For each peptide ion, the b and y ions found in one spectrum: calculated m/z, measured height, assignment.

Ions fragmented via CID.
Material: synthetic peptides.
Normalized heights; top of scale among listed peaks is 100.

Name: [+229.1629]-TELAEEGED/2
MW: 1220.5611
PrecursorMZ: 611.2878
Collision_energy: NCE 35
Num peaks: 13
263.087 9 y(2)
320.109 15 y(3)
449.151 32 y(4)
460.260 12 b(2)
573.345 38 b(3)
578.194 32 y(5)
644.382 56 b(4)
649.231 9 y(6)
762.315 9 y(7)
773.424 100 b(5)
902.467 91 b(6)
959.488 24 b(7)
1088.531 6 b(8)

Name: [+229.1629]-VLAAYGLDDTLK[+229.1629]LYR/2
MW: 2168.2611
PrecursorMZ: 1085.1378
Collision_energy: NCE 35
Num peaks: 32
329.239 13 b(1)
338.182 3 y(2)
442.323 23 b(2)
451.266 3 y(3)
513.360 37 b(3)
569.345 3 y(7) 2+
584.397 53 b(4)
747.460 30 b(5)
793.443 7 y(11) 2+
804.482 20 b(6)
808.524 7 y(4)
860.008 10 b(12) 2+
916.550 17 b(13) 2+
917.566 20 b(7)
921.608 23 y(5)
998.082 17 b(14) 2+
1022.656 100 y(6)
1032.593 70 b(8)
1137.683 80 y(7)
1147.620 73 b(9)
1248.667 7 b(10)
1252.710 17 y(8)
1361.751 3 b(11)
1365.794 17 y(9)
1422.815 70 y(10)
1585.879 50 y(11)
1656.916 33 y(12)
1719.009 7 b(12)
1727.953 37 y(13)
1832.093 7 b(13)
1841.037 33 y(14)
1995.157 17 b(14)

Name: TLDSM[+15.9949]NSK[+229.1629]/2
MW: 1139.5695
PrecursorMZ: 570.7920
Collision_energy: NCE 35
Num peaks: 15
215.139 16 b(2)
330.166 17 b(3)
362.697 7 y(4) 2+
376.276 59 y(1)
406.213 18 y(5) 2+
417.198 8 b(4)
463.308 100 y(2)
520.268 7 y(7) 2+
564.233 15 b(5)
577.351 50 y(3)
678.276 15 b(6)
724.386 23 y(4)
765.308 10 b(7)
811.418 30 y(5)
926.445 48 y(6)

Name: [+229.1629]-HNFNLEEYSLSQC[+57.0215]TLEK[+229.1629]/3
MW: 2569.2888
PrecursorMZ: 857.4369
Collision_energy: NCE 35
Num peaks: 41
367.229 2 b(1)
371.695 2 b(4) 2+
376.276 39 y(1)
428.237 3 b(5) 2+
440.244 2 y(5) 2+
481.272 3 b(2)
492.759 9 b(6) 2+
504.273 7 y(6) 2+
505.318 52 y(2)
547.789 3 y(7) 2+
557.280 31 b(7) 2+
604.331 5 y(8) 2+
618.402 25 y(3)
628.340 5 b(3)
638.812 29 b(8) 2+
647.847 3 y(9) 2+
682.328 25 b(9) 2+
719.450 40 y(4)
738.870 6 b(10) 2+
742.383 6 b(4)
782.386 34 b(11) 2+
793.900 9 y(11) 2+
846.415 18 b(12) 2+
879.481 47 y(5)
926.430 50 b(13) 2+
971.985 1 y(14) 2+
976.954 28 b(14) 2+
984.510 9 b(6)
1007.539 17 y(6)
1033.496 43 b(15) 2+
1094.571 40 y(7)
1098.017 100 b(16) 2+
1113.553 9 b(7)
1207.655 9 y(8)
1276.616 11 b(8)
1294.687 5 y(9)
1363.648 3 b(9)
1457.751 1 y(10)
1476.732 7 b(10)
1563.764 3 b(11)
1691.823 2 b(12)

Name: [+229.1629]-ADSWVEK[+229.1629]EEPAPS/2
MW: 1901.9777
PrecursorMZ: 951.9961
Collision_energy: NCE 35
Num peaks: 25
301.207 2 b(1)
371.193 2 y(4)
416.234 21 b(2)
503.266 4 b(3)
637.861 10 b(7) 2+
689.346 10 b(4)
702.382 38 b(8) 2+
744.383 1 y(11) 2+
766.904 95 b(9) 2+
788.414 9 b(5)
801.896 1 y(12) 2+
815.430 41 b(10) 2+
850.948 100 b(11) 2+
899.475 10 b(12) 2+
917.457 15 b(6)
986.536 11 y(7)
1115.578 7 y(8)
1214.647 6 y(9)
1274.714 3 b(7)
1400.726 4 y(10)
1403.757 7 b(8)
1487.758 14 y(11)
1532.800 16 b(9)
1602.785 2 y(12)
1700.890 2 b(11)

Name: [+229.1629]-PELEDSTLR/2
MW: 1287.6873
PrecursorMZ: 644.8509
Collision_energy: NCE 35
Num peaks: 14
288.203 2 y(2)
389.251 2 y(3)
456.266 19 b(2)
476.283 92 y(4)
569.350 9 b(3)
591.310 16 y(5)
698.392 18 b(4)
720.352 5 y(6)
813.419 100 b(5)
833.436 20 y(7)
900.451 6 b(6)
962.479 3 y(8)
1001.499 11 b(7)
1114.583 14 b(8)

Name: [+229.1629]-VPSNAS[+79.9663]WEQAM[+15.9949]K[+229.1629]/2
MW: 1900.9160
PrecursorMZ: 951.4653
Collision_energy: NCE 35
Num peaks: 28
329.239 96 b(1)
376.276 58 y(1)
426.291 3 b(2)
513.323 13 b(3)
519.268 4 y(6) 2+
523.311 14 y(2)
594.348 17 y(3)
602.767 18 y(7) 2+
627.366 17 b(4)
638.286 3 y(8) 2+
695.307 11 y(9) 2+
698.403 29 b(5)
722.407 50 y(4)
738.823 100 y(10) 2+
787.350 64 y(11) 2+
851.449 32 y(5)
865.402 17 b(6)
1037.529 54 y(6)
1051.481 2 b(7)
1180.524 13 b(8)
1204.527 9 y(7)
1275.564 4 y(8)
1308.582 9 b(9)
1379.619 7 b(10)
1389.607 4 y(9)
1476.639 61 y(10)
1526.655 8 b(11)
1573.692 60 y(11)

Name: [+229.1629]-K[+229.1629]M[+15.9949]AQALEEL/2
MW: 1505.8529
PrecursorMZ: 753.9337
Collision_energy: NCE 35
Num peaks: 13
467.283 14 b(4) 2+
503.271 31 y(4)
559.344 37 b(6) 2+
587.428 6 b(1)
623.865 79 b(7) 2+
688.386 100 b(8) 2+
702.367 1 y(6)
734.464 2 b(2)
805.501 2 b(3)
933.559 4 b(4)
1004.596 5 b(5)
1117.680 5 b(6)
1246.723 2 b(7)

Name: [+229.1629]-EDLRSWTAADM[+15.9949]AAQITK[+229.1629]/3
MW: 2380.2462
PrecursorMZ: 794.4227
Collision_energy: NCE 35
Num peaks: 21
376.276 14 y(1)
474.240 31 b(2)
477.323 28 y(2)
587.324 3 b(3)
590.407 17 y(3)
594.814 3 b(8) 2+
630.333 7 b(9) 2+
687.846 100 b(10) 2+
718.466 17 y(4)
743.425 3 b(4)
761.364 17 b(11) 2+
776.406 10 y(12) 2+
832.401 24 b(13) 2+
860.540 7 y(6)
896.430 24 b(14) 2+
897.972 10 y(14) 2+
952.972 17 b(15) 2+
954.514 45 y(15) 2+
1003.496 7 b(16) 2+
1007.576 17 y(7)
1012.028 3 y(16) 2+

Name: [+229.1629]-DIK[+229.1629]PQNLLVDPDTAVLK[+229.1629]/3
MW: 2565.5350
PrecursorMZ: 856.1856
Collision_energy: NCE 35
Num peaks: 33
345.197 3 b(1)
376.276 7 y(1)
408.273 3 b(3) 2+
486.800 2 y(7) 2+
489.360 12 y(2)
520.829 2 b(5) 2+
577.850 12 b(6) 2+
588.428 8 y(3)
634.392 31 b(7) 2+
659.465 6 y(4)
690.934 35 b(8) 2+
740.469 35 b(9) 2+
760.513 13 y(5)
797.982 100 b(10) 2+
815.539 5 b(3)
875.540 3 y(6)
876.509 1 y(14) 2+
904.022 12 b(12) 2+
954.546 6 b(13) 2+
972.593 68 y(7)
990.064 6 b(14) 2+
1039.599 10 b(15) 2+
1040.651 2 b(5)
1055.138 1 y(15) 2+
1087.620 21 y(8)
1096.141 6 b(16) 2+
1111.680 5 y(16) 2+
1186.688 12 y(9)
1299.772 4 y(10)
1380.861 2 b(8)
1412.856 1 y(11)
1479.930 3 b(9)
1594.957 5 b(10)

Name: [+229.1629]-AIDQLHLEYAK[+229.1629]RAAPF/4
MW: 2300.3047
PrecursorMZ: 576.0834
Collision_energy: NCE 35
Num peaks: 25
263.139 5 y(2)
301.207 1 b(1)
414.291 3 b(2)
454.264 15 b(6) 2+
495.308 3 y(7) 2+
511.291 53 y(11) 3+
529.318 28 b(3)
548.986 1 y(12) 3+
561.314 1 y(5)
576.840 1 y(8) 2+
581.006 1 b(11) 3+
591.672 6 y(13) 3+
630.014 1 y(14) 3+
633.040 6 b(12) 3+
641.361 29 y(9) 2+
656.859 3 b(9) 2+
657.377 23 b(4)
667.709 3 y(15) 3+
680.398 3 b(14) 3+
692.377 1 b(10) 2+
697.903 100 y(10) 2+
766.433 52 y(11) 2+
770.461 32 b(5)
822.975 4 y(12) 2+
944.518 1 y(14) 2+

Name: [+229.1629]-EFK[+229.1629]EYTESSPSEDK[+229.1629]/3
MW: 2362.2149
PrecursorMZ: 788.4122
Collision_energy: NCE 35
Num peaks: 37
359.213 11 b(1)
376.276 54 y(1)
402.719 15 y(5) 2+
432.273 7 b(3) 2+
489.751 2 y(7) 2+
491.303 14 y(2)
496.794 33 b(4) 2+
506.281 4 b(2)
554.272 2 y(8) 2+
578.326 21 b(5) 2+
620.345 13 y(3)
628.850 21 b(6) 2+
686.328 6 y(10) 2+
693.371 88 b(7) 2+
707.377 17 y(4)
736.887 49 b(8) 2+
780.403 86 b(9) 2+
804.430 72 y(5)
828.930 6 b(10) 2+
863.539 3 b(3)
872.446 12 b(11) 2+
891.462 23 y(6)
929.478 5 y(12) 2+
936.967 14 b(12) 2+
978.494 36 y(7)
992.582 10 b(4)
994.480 100 b(13) 2+
1003.012 28 y(13) 2+
1107.537 8 y(8)
1155.645 3 b(5)
1208.584 8 y(9)
1371.648 10 y(10)
1385.735 9 b(7)
1472.767 2 b(8)
1500.690 1 y(11)
1559.799 5 b(9)
1987.954 2 b(13)

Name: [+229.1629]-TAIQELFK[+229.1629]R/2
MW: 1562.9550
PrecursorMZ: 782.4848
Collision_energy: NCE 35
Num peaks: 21
331.218 49 b(1)
396.768 6 y(4) 2+
402.255 85 b(2)
461.290 3 y(5) 2+
515.339 81 b(3)
525.319 8 y(6) 2+
532.377 28 y(2)
581.861 12 y(7) 2+
617.379 24 y(8) 2+
643.398 59 b(4)
679.445 34 y(3)
695.429 100 b(8) 2+
772.440 69 b(5)
792.529 98 y(4)
885.524 48 b(6)
921.572 47 y(5)
1032.593 61 b(7)
1049.630 98 y(6)
1162.715 57 y(7)
1233.752 72 y(8)
1389.851 84 b(8)